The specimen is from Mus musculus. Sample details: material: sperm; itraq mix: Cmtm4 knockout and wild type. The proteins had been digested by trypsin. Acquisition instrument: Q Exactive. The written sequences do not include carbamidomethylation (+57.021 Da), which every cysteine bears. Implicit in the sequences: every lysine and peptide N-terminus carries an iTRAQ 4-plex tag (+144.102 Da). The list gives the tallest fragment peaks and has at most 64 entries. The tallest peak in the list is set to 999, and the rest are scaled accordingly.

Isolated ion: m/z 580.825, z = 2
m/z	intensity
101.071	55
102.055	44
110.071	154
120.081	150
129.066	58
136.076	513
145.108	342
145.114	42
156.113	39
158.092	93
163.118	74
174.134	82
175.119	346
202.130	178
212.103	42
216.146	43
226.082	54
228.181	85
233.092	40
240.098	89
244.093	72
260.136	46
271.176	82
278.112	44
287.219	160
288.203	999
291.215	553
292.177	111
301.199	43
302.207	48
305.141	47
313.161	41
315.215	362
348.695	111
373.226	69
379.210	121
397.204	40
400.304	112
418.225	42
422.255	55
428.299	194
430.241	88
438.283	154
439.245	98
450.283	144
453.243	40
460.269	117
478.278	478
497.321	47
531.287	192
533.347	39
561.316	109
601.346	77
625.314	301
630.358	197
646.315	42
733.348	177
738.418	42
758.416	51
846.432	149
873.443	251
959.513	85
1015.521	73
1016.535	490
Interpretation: GLLSDQDLR [99%]
PTMs: only the fixed ones; Elemental formula: C46[13C]3H85N14[15N]O17; Explained intensity: 46%; From protein: DnaJ homolog subfamily C member 30, mitochondrial (Dnajc30, P59041); Position in protein: 106-114; Taxon: Mus musculus; Residues whose order the peaks leave open: none
Peak assignments: {"imm Q": 101.071, "whole tag": 145.108, "y1-NH3": 158.092, "a1": 174.134, "y1": 175.119, "b1": 202.130, "int. DQ": 244.093, "y2-NH3": 271.176, "a2": 287.219, "y2": 288.203, "b2": 315.215, "a3": 400.304, "b3": 428.299, "b4-H2O": 497.321, "y4": 531.287, "b5": 630.358, "y5": 646.315, "y6": 733.348, "b6": 758.416, "y7": 846.432, "b7": 873.443, "y8": 959.513}